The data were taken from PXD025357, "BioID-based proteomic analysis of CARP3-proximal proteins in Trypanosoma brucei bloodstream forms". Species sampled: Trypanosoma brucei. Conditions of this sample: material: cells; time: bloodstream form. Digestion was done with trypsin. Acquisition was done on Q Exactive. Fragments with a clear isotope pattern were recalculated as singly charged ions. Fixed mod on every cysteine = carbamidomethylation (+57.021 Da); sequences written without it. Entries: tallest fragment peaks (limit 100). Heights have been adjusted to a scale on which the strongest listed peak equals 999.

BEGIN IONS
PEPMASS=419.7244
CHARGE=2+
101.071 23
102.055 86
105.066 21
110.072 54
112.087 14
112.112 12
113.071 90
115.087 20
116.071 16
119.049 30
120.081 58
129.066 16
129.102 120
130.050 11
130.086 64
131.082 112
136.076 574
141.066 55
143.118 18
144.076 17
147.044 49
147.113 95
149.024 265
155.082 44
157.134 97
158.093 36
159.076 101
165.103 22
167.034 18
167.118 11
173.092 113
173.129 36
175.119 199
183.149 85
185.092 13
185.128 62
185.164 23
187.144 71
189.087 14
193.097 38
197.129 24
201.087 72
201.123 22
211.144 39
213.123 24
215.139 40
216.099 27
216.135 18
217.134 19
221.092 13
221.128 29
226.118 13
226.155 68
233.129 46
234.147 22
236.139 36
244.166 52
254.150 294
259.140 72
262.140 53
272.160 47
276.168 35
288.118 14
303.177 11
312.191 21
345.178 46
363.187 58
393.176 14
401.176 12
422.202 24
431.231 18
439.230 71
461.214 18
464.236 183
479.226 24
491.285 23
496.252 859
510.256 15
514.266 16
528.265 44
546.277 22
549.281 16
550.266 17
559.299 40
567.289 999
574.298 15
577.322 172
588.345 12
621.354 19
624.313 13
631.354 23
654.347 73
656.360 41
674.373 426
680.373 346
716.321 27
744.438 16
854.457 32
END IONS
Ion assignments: 175.119 = y1 | 276.168 = y2 | 439.230 = y3 | 496.252 = y4 | 567.289 = y5 | 680.373 = y6 | 159.076 = b2 | 272.160 = b3 | 158.093 = y1-NH3 | 259.140 = y2-NH3 | 422.202 = y3-NH3 | 479.226 = y4-NH3 | 549.281 = y5-H2O | 550.266 = y5-NH3 | 141.066 = b2-H2O | 254.150 = b3-H2O | 131.082 = a2 | 244.166 = a3 | 101.071 = int AG-CO | 129.066 = int AG | 157.134 = int LA-CO | 185.128 = int LA | 187.144 = int TL-CO | 193.097 = int GY-CO | 197.129 = int TL-H2O | 215.139 = int TL | 221.092 = int GY | 393.176 = int AGYT | 112.087 = imm. R-NH3 | 136.076 = imm. Y
Likeliest peptide: GTLAGYTR (99%)
Modified residues: none; Chemical formula: C36H59N11O12; Precursor error: -0.3 ppm; Matched intensity: 57%; Bond coverage: 6 of 7; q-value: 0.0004; Observed mass: 837.434 Da; Residues the ladder does not order: G1-T2